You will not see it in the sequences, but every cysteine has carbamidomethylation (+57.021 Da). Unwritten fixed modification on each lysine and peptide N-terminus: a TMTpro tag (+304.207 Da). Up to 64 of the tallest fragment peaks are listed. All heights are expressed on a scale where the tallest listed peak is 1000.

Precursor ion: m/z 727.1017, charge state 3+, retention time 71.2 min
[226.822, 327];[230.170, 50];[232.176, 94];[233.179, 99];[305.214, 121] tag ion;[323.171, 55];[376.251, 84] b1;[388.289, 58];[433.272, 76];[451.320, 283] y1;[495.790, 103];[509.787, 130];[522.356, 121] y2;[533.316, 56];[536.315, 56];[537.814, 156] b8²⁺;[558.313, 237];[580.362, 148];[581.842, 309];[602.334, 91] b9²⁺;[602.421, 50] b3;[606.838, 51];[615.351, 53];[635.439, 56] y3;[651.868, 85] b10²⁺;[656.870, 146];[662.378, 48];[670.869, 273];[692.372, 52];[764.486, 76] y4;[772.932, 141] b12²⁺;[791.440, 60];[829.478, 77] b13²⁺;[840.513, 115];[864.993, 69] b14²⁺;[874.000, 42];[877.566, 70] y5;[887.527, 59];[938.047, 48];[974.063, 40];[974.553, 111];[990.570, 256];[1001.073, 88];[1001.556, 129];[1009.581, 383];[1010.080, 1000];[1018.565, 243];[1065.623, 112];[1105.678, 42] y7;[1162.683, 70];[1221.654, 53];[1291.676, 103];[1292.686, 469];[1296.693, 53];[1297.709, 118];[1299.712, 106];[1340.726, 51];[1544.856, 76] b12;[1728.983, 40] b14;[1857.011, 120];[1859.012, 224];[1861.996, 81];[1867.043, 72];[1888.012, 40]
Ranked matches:
#1 AIISGRGDEVIELAK - firm, 99%
Mods: only the fixed ones
Theoretical neutral mass: 2178.2869 Da
Share of listed intensity explained: 20%
Backbone bonds with an ion: 9 of 14
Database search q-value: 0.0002
Further peaks fit a co-eluting peptide: RVPETMPPQLFEK (3+), giving y2 580.36, y4 840.51, b5 887.53, b6 1018.57, y6 1065.62, y7 1162.68, b9 1340.73

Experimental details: Proteins were digested with trypsin. Acquisition instrument: Orbitrap Fusion Lumos.